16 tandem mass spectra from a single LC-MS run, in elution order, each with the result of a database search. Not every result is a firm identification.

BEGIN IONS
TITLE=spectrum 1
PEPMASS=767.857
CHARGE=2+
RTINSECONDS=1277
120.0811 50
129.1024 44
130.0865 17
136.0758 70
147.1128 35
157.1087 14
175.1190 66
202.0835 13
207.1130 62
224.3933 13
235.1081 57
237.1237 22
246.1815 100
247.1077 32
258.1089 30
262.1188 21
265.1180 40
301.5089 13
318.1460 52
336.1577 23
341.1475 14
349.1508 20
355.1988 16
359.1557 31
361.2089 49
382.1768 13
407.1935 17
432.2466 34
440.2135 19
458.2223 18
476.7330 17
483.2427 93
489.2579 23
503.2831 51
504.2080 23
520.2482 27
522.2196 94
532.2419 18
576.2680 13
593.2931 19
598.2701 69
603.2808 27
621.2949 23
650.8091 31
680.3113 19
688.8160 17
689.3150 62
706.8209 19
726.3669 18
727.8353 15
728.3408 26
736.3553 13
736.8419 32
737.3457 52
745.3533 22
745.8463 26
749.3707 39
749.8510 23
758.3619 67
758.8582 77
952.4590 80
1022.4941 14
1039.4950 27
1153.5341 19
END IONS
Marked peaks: y4+ 483.2427, y8+ 952.4590, precursor-H2O++ 758.8582, immonium Y 136.0758, y5+ 598.2701, y1+ 175.1190, a2+ 207.1130, b2+ 235.1081, immonium F 120.0811, y11++ 650.8091, y9+ 1039.4950, y9++ 520.2482, internal-FNS 349.1508, y10+ 1153.5341, b6+ 680.3113, y6+ 726.3669, y8++ 476.7330, internal-PEK 355.1988, y1-H2O+ 157.1087, b3+ 382.1768
Peptide call: AYFNSPEKN(deam)GNHR, 99%

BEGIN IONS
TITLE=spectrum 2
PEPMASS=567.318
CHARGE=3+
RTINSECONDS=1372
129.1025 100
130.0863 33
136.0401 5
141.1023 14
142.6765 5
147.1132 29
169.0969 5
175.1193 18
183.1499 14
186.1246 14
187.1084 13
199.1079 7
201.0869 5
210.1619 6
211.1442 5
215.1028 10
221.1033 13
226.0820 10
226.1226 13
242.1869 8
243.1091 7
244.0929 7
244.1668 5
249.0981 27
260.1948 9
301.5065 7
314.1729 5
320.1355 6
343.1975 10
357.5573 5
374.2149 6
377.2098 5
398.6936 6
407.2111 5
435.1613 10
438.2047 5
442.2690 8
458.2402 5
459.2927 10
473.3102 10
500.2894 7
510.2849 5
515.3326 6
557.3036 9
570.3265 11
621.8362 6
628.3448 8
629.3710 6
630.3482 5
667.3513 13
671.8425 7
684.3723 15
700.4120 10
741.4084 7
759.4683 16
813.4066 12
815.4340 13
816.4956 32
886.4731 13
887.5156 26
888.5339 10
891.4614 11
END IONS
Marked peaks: y1-H2O+ 129.1025, y1-NH3+ 130.0863, y7+ 816.4956, y1+ 147.1132, y8+ 887.5156, y6+ 759.4683, b6+ 684.3723, b6-NH3+ 667.3513, b7+ 813.4066, b5+ 570.3265, b3+ 343.1975, y4+ 473.3102, y10-NH3++ 557.3036, y2+ 260.1948, b4+ 442.2690, y2-H2O+ 242.1869, b7-NH3++ 398.6936, b2-H2O+ 210.1619, internal-VDV 314.1729, b7++ 407.2111, b2-NH3+ 211.1442, internal-GTK(cam)N 458.2402
Peptide call: KVDVQNEAGTK(cam)NVIK, 70%

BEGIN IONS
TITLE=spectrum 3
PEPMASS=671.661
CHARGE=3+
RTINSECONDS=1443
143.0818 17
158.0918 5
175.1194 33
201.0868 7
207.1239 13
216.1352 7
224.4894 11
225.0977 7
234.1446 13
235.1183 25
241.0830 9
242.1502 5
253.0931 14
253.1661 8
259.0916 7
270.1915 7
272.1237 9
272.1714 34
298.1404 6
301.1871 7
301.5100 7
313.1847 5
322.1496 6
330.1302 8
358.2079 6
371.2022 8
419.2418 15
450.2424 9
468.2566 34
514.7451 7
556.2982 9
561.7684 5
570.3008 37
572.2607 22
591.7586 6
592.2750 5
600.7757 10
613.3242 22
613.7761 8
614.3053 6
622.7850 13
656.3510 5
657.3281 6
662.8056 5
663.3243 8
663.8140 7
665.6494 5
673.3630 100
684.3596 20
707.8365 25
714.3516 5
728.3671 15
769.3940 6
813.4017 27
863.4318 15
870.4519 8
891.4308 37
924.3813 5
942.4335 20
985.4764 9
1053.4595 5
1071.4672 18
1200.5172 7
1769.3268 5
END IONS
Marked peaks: b8+ 891.4308, b5+ 570.3008, y4+ 468.2566, b13++ 707.8365, b10++ 572.2607, b7+ 728.3671, a8+ 863.4318, y2+ 234.1446, b11++ 622.7850, y4-H2O+ 450.2424, y9+ 985.4764, y3+ 371.2022, b2-NH3+ 253.1661, b11-H2O++ 613.7761, y8+ 870.4519, b9++ 514.7451, b2+ 270.1915, y2-H2O+ 216.1352, b12-NH3++ 663.8140, internal-PHS 322.1496, y7+ 769.3940, b6+ 657.3281, precursor-H2O+++ 665.6494, y10++ 561.7684
Peptide call: LRNAN(deam)SAYHDTVAMPHSK, 75%; alternatively LRN(deam)ANSAYHDTVAMPHSK, 20%
Too few site-determining ions to place the modification firmly.

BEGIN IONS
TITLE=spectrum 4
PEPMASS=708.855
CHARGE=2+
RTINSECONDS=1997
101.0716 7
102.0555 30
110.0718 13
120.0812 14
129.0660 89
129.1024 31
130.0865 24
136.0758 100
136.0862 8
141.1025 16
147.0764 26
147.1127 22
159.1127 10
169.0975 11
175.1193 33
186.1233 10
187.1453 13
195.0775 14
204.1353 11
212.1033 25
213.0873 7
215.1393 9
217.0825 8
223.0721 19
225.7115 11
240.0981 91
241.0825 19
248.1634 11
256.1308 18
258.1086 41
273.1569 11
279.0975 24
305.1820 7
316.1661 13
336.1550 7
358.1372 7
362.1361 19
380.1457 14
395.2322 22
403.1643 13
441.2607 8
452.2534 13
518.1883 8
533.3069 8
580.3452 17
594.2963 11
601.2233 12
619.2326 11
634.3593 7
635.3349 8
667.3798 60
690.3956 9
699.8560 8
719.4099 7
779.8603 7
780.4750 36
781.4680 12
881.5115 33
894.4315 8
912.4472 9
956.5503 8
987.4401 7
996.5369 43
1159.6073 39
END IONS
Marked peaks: immonium Y 136.0758, b2-H2O+ 240.0981, y5+ 667.3798, y8+ 996.5369, b2+ 258.1086, y9+ 1159.6073, y6+ 780.4750, y7+ 881.5115, y1-H2O+ 129.1024, a1+ 102.0555, y1-NH3+ 130.0865, internal-YD 279.0975, y1+ 147.1127, y3+ 395.2322, internal-YDT-H2O 362.1361, b2-NH3+ 241.0825, y4+ 580.3452, immonium F 120.0812, internal-YDT 380.1457, b3-H2O+ 403.1643, internal-TL-CO 187.1453, b5-H2O+ 619.2326, internal-SK(cam) 273.1569, y2+ 248.1634, internal-TL 215.1393, internal-LSK(cam)F 533.3069, y10-H2O++ 635.3349, b4-H2O+ 518.1883, precursor-H2O++ 699.8560, y7++ 441.2607, internal-DT 217.0825, immonium Q 101.0716
Peptide call: EQYDTLSK(cam)FTK, 70%

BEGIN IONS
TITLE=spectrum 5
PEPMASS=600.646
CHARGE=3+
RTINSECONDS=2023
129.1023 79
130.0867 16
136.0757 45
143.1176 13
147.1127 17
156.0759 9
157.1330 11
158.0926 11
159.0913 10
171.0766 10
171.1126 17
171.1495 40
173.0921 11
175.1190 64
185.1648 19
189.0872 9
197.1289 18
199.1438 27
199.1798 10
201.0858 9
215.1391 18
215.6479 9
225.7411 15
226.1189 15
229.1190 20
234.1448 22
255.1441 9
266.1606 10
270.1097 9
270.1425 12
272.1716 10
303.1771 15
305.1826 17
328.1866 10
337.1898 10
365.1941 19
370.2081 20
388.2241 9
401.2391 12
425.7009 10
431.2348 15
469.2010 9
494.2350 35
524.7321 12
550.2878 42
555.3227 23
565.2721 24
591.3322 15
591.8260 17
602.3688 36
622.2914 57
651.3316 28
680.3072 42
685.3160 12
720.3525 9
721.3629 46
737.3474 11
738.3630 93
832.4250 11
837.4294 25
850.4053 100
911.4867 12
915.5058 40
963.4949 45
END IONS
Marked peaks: b8+ 850.4053, y8+ 738.3630, y1-H2O+ 129.1023, b6+ 622.2914, b7+ 721.3629, b9+ 963.4949, y6+ 550.2878, b4+ 494.2350, y7+ 651.3316, y9+ 837.4294, b5+ 565.2721, y2+ 234.1448, internal-VE 229.1190, b3+ 365.1941, y1+ 147.1127, b2+ 171.1126, y3+ 305.1826, y1-NH3+ 130.0867, a2+ 143.1176, internal-LVST 401.2391, internal-TA 173.0921, internal-ST-H2O 171.0766, internal-EA 201.0858, internal-ST 189.0872, y8-H2O+ 720.3525
Peptide call: GLH(cam)EAGVELVSTGSTASK, 45%; alternatively (cam)-GLHEAGVELVSTGSTASK, 25%
Too few site-determining ions to place the modification firmly.

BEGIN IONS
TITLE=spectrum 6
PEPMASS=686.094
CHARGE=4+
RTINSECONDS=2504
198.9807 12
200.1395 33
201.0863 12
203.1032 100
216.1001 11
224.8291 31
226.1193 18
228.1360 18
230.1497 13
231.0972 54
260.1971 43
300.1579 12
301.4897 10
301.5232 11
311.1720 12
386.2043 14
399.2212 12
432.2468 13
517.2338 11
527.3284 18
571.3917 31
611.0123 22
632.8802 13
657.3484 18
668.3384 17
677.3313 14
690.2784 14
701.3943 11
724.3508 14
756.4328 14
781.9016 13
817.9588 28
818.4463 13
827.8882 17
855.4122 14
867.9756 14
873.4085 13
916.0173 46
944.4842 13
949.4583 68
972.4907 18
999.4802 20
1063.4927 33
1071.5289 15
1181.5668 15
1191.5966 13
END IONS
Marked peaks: a2+ 203.1032, y8+ 949.4583, b2+ 231.0972, y2+ 260.1971, y9+ 1063.4927, y6+ 724.3508, y10+ 1191.5966, y4+ 432.2468
Peptide call: TETDGDRISQVVFTKNPQYEGDLK with an M+1 precursor, 90%

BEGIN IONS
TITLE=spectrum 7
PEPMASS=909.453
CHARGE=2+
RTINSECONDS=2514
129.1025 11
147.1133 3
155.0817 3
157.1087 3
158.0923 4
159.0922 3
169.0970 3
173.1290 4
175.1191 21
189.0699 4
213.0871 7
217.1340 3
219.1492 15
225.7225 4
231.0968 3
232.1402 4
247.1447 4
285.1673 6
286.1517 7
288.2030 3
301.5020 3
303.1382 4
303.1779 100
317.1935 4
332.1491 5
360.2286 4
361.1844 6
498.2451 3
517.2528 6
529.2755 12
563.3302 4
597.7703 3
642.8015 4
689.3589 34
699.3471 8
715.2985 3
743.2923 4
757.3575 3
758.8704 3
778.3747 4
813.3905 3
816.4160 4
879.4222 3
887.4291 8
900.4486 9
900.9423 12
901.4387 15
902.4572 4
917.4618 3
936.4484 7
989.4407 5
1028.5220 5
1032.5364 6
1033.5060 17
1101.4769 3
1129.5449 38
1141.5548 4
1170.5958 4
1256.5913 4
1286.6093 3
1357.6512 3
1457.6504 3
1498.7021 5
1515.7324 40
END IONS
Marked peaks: y2+ 303.1779, b14+ 1515.7324, b10+ 1129.5449, y6+ 689.3589, y1+ 175.1191, y8+ 901.4387, precursor-NH3++ 900.9423, precursor-H2O++ 900.4486, y2-NH3+ 286.1517, internal-PN(deam) 213.0871, y2-H2O+ 285.1673, b14-NH3+ 1498.7021, b7+ 816.4160, y10-NH3+ 1141.5548, b2+ 189.0699, y1-NH3+ 158.0923, b15-H2O++ 813.3905, y1-H2O+ 157.1087, b8+ 917.4618, y13++ 758.8704
Peptide call: MGLPFNRTPN(deam)GTIDQR, 90%

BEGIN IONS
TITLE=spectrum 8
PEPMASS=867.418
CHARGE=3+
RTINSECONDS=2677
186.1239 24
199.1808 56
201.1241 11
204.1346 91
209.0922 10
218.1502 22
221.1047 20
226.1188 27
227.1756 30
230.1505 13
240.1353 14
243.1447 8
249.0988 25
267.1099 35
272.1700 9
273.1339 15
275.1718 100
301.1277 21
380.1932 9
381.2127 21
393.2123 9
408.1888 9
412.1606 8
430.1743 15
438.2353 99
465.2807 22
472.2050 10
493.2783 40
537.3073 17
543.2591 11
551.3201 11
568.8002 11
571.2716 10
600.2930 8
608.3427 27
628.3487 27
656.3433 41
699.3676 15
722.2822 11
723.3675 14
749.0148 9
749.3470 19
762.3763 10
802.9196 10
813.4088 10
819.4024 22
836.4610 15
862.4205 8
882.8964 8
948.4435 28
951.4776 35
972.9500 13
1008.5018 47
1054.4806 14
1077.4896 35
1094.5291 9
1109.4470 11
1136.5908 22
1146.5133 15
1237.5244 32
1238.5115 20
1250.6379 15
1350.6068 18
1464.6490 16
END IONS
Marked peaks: none made
Peptide call: unknown

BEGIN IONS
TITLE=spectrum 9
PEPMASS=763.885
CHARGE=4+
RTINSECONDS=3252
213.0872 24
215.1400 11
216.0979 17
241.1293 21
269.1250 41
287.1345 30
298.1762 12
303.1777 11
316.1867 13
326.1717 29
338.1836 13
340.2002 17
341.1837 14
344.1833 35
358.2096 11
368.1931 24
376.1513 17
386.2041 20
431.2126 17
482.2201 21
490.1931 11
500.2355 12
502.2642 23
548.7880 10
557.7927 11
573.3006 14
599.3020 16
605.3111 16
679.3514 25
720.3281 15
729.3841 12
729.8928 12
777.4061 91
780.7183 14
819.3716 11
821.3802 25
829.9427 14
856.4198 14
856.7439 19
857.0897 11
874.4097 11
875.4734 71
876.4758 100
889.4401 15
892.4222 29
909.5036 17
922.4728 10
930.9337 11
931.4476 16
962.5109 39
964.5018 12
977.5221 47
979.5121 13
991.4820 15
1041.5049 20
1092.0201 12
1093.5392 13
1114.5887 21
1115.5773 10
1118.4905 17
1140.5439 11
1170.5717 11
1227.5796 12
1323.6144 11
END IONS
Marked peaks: y7+ 876.4758, y6+ 777.4061, y8+ 977.5221, b4-H2O+ 269.1250, b4+ 287.1345, b5-H2O+ 368.1931, y9+ 1114.5887, b5+ 386.2041, y18++ 1041.5049, b3+ 216.0979, y24+++ 889.4401, y23+++ 856.4198, internal-VHT 338.1836, internal-VTP 298.1762, y19++ 1092.0201, y22++ 1227.5796, a5+ 358.2096, y9++ 557.7927, y9-H2O++ 548.7880, y25+++ 922.4728
Peptide call: GGTAVVLDGVTPPRDDAGC(cam)VHTVPWFTAR with an M+1 precursor, 90%

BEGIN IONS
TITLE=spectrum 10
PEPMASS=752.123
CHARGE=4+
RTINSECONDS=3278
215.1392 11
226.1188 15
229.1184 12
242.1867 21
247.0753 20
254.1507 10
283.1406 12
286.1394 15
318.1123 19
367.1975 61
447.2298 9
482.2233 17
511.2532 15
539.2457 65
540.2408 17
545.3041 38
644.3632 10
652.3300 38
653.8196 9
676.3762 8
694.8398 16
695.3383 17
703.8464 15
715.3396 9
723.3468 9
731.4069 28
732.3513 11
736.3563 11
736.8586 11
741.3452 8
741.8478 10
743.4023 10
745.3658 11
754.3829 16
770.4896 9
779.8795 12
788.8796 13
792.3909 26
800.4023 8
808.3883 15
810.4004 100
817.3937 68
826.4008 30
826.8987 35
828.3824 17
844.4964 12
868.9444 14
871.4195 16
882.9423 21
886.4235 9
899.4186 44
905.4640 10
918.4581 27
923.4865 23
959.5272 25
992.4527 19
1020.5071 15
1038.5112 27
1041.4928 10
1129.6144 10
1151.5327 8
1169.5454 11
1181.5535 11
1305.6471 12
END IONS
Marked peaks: y8+ 810.4004, b16-H2O++ 817.3937, y5+ 539.2457, y3+ 367.1975, y6+ 652.3300, b16++ isotope 826.8987, b16++ 826.4008, y10+ 1038.5112, b18++ 918.4581, y8-H2O+ 792.3909, y9+ 923.4865, b17++ 882.9423, internal-MD 247.0753, internal-AMD 318.1123, y4+ 482.2233, b13-H2O++ isotope 695.3383, b13-H2O++ 694.8398, b13++ 703.8464, internal-DLG 286.1394, y10-H2O+ 1020.5071, b15-H2O++ 788.8796, b12+ 1305.6471, internal-DL 229.1184, internal-TL 215.1392, y7-NH3+ 736.3563, y11+ 1169.5454, b14-H2O++ 745.3658, b21+++ 732.3513, b20++ 1041.4928, y9-H2O+ 905.4640, b7+ 676.3762, y11-H2O+ 1151.5327
Peptide call: AVLGPTHPHTYMTTSGLAMDLGTLGDYGK with an M+1 precursor, 99%

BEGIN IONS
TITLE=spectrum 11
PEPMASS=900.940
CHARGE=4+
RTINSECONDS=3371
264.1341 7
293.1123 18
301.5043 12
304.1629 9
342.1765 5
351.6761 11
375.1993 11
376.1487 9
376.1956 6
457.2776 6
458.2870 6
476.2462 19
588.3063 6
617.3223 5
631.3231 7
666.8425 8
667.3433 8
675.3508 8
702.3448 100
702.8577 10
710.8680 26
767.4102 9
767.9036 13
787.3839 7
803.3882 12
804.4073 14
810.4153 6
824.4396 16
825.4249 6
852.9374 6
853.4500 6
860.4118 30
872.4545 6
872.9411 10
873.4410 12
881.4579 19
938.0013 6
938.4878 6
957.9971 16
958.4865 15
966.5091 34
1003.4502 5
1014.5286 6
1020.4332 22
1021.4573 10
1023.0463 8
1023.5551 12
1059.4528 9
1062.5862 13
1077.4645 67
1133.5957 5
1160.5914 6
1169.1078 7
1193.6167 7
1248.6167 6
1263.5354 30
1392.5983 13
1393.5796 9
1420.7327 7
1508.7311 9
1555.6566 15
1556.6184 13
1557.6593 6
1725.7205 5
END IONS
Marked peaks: y6+ 702.3448, y10+ 1077.4645, b18++ 966.5091, y11+ 1263.5354, y8+ 860.4118, b13++ 710.8680, y9+ 1020.4332, y4+ 476.2462, b16++ 881.4579, internal-YE 293.1123, b18-NH3++ 957.9971, b15++ 824.4396, y13+ 1555.6566, b7+ 804.4073, y12+ 1392.5983, b19++ isotope 1023.5551, b16-NH3++ isotope 873.4410, y7+ 803.3882, y3+ 375.1993, y6++ 351.6761, b16-NH3++ 872.9411, b14++ 767.4102, y2+ 304.1629, y10-H2O+ 1059.4528, b6+ 667.3433, b12-NH3++ 666.8425, b12++ 675.3508, b19++ 1023.0463, b13+ 1420.7327, b7-NH3+ 787.3839, b21++ 1169.1078, b11-NH3++ 631.3231, b17++ 938.0013, b16-H2O++ 872.4545, b21-NH3++ 1160.5914, b19-NH3++ 1014.5286, y15+ 1725.7205, internal-INN 342.1765
Peptide call: QVPGERHPYTLAAINNLGIYEWGC(cam)GTPETAER with an M+1 precursor, 99%

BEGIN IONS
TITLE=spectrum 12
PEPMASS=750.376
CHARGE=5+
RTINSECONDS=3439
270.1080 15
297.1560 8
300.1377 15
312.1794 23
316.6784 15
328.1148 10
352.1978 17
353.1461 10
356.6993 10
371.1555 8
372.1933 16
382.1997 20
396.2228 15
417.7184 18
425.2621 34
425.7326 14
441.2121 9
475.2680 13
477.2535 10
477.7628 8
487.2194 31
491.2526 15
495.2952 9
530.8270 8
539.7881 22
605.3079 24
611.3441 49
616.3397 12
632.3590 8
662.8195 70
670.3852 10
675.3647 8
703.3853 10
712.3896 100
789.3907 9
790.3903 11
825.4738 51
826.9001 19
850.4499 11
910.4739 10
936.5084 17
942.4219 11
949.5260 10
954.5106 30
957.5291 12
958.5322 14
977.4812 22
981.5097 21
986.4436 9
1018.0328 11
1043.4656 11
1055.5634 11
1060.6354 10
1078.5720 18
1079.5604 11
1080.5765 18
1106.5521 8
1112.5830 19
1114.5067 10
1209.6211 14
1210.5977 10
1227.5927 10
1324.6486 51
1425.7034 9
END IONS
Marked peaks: y5+ 712.3896, y11+ 1324.6486, y6+ 825.4738, y4+ 611.3441, y3+ 425.2621, y7+ 954.5106, b12++ 605.3079, y2+ 312.1794, b10+ 981.5097, b8++ 382.1997, y9+ 1112.5830, b11+ 1080.5765, b9++ 417.7184, y7-H2O+ 936.5084, b3+ 300.1377, internal-PAGAV 396.2228, internal-GPD 270.1080, b10++ 491.2526, b12+ 1209.6211, y14-H2O++ 790.3903, y8+ 1055.5634, y5++ 356.6993, internal-PDD 328.1148, y10-NH3+ 1210.5977, y10+ 1227.5927, internal-PAGAVV 495.2952, y12+ 1425.7034, y7++ 477.7628, internal-PAGA 297.1560, internal-TPDG 371.1555
Peptide call: MPAGAVVHAFVEVAGPDDEQKTATPDGTEITWLHR with an M+2 precursor, 98%

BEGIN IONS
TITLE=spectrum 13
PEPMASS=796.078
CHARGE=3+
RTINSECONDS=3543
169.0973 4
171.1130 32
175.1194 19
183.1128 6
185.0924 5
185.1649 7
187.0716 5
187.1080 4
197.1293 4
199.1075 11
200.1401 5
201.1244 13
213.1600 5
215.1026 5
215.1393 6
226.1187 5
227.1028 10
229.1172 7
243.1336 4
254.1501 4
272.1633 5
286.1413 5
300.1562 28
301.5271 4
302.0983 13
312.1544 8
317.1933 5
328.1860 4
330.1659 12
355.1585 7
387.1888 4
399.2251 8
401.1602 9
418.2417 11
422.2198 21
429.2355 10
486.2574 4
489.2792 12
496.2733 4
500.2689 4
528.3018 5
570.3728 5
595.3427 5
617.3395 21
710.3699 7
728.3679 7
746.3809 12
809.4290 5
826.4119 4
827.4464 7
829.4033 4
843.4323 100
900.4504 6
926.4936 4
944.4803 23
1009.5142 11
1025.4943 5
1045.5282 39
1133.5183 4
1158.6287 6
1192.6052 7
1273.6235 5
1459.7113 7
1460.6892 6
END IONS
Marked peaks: y8+ 843.4323, y10+ 1045.5282, b2+ 171.1130, b3+ 300.1562, y9+ 944.4803, y8++ 422.2198, y6+ 617.3395, y1+ 175.1194, internal-GED 302.0983, internal-VT 201.1244, internal-EVT 330.1659, y5+ 489.2792, y7+ 746.3809, y4+ 418.2417, internal-TP 199.1075, internal-VTLD 429.2355, internal-PE 227.1028, b4+ 399.2251, internal-EVT-H2O 312.1544, y7-H2O+ 728.3679, b8+ 827.4464, y14+ 1459.7113, b7-H2O+ 710.3699, internal-EV 229.1172, internal-TL 215.1393, internal-VT-H2O 183.1128, b6-H2O+ 595.3427, internal-DV 215.1026, a3+ 272.1633, internal-GE 187.0716, y3+ 317.1933, internal-VGE 286.1413, internal-LDV 328.1860, internal-DV-CO 187.1080, b5+ 500.2689, internal-LE 243.1336, internal-TL-H2O 197.1293, y8-NH3+ 826.4119
Peptide call: GLEVTLDVVGEDITTPEQATAAR with an M+1 precursor, 99%

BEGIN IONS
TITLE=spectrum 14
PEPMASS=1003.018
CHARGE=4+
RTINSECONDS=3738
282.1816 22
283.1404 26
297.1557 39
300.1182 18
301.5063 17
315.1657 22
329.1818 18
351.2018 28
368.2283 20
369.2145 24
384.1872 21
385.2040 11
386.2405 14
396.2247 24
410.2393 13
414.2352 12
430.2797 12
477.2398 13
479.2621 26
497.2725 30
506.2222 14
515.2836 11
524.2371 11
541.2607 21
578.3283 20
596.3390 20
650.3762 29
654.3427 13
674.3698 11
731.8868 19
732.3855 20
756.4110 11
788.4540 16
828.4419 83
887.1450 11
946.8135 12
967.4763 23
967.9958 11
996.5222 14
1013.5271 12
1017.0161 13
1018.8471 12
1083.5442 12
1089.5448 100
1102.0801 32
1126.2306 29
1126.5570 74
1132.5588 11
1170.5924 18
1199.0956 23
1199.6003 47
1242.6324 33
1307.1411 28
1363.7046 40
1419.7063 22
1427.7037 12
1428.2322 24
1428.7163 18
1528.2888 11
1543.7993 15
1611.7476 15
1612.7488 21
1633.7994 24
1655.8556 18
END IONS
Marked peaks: y31+++ 1089.5448, y16++ 828.4419, y23++ isotope 1199.6003, y26++ 1363.7046, b4-H2O+ 297.1557, y24++ 1242.6324, y21++ 1102.0801, b6-H2O+ 497.2725, y12++ 650.3762, y7++ 351.2018, y25++ 1307.1411, y31++ 1633.7994, b5-H2O+ 396.2247, y18++ 967.4763, y23++ 1199.0956, b4+ 315.1657, internal-PDSLQ 541.2607, b7-H2O+ 596.3390, internal-PDS 300.1182, y16+ 1655.8556, y22++ 1170.5924, internal-TVQ 329.1818, a5+ 386.2405, internal-PDSLQL 654.3427, y19++ 1017.0161, y29+++ 1018.8471, b5+ 414.2352, y4+ 430.2797, y27++ 1427.7037, y10-NH3+ 1013.5271, y14++ 756.4110, b6+ 515.2836
Peptide call: GGLSVTVQPDSLQLESGHGLVYDGSPDRLSLEAAEALAR with an M+1 precursor, 98%

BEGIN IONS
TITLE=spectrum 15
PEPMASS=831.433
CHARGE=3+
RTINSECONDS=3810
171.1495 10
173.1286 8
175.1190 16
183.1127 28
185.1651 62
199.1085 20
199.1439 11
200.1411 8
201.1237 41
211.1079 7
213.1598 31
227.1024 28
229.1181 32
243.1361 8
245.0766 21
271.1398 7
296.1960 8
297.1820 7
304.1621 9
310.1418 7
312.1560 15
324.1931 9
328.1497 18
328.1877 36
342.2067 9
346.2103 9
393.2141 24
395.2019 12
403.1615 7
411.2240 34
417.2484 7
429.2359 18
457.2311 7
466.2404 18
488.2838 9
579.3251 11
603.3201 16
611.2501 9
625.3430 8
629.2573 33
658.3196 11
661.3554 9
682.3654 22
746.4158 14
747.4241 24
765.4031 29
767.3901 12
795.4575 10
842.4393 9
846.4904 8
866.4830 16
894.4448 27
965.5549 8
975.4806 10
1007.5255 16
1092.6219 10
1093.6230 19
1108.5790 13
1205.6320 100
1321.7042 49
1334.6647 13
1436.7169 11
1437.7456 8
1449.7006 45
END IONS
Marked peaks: y15+ 1321.7042, a2+ 201.1237, b4-H2O+ 411.2240, internal-PETWD 629.2573, b2+ 229.1181, y8+ 682.3654, y13+ 1093.6230, b4+ 429.2359, internal-PET 328.1497, y10+ 866.4830, y16+ 1436.7169, y9+ 795.4575, y20++ 975.4806, y4+ 346.2103, y15++ 661.3554, b3+ 342.2067, y6+ 488.2838, b3-H2O+ 324.1931, y11+ 965.5549, y7+ 625.3430, y2-H2O+ 200.1411, b2-H2O+ 211.1079, y5+ 417.2484, internal-TWD 403.1615, internal-PET-H2O 310.1418, internal-AAGA 271.1398
Peptide call: EVLSLPETWDPMGAVAIGHAAGAAK with an M+1 precursor, 99%

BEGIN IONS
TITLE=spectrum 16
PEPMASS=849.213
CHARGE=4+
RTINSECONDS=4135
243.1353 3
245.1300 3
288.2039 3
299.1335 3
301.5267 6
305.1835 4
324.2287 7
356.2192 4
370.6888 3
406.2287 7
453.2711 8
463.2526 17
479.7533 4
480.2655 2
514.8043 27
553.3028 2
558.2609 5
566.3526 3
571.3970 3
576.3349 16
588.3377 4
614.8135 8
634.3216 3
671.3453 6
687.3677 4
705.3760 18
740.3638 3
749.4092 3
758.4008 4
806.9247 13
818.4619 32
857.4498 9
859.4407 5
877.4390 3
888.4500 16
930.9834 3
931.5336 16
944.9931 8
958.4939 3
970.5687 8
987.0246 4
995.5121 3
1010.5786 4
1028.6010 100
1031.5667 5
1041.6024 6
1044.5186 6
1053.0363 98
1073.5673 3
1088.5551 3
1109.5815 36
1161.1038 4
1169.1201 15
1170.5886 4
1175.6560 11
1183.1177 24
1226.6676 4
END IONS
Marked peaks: y10+ 1028.6010, b19++ 1053.0363, b20++ 1109.5815, y8+ 818.4619, y10++ 514.8043, b21++ 1183.1177, y7+ 705.3760, y5+ 463.2526, b16++ 888.4500, y6+ 576.3349, y9+ 931.5336, b15++ 806.9247, y11+ 1175.6560, b8+ 857.4498, b12++ 614.8135, b17++ 944.9931, internal-PILE 453.2711, internal-PIL 324.2287, y4+ 406.2287, b19-NH3++ 1044.5186, b6+ 671.3453, b5+ 558.2609, y3+ 305.1835, b9++ 479.7533, y11++ 588.3377, b18-NH3++ 987.0246, internal-ILE 356.2192, y10-H2O+ 1010.5786, y7-H2O+ 687.3677, b7-H2O++ 370.6888, internal-PILEL 566.3526, b7-H2O+ 740.3638, internal-FP 245.1300, b14++ 749.4092, internal-LE 243.1353, b18++ 995.5121, b9+ 958.4939
Peptide call: RGENTISVTGNVLRDYLTDLFPILELGTSAK with an M+1 precursor, 99%

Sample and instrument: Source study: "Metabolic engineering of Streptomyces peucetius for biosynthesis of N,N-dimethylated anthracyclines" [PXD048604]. The sample is from Streptomyces peucetius subsp. caesius. Proteolytic enzyme: trypsin. Mass spectrometer Q Exactive HF, fragmentation HCD.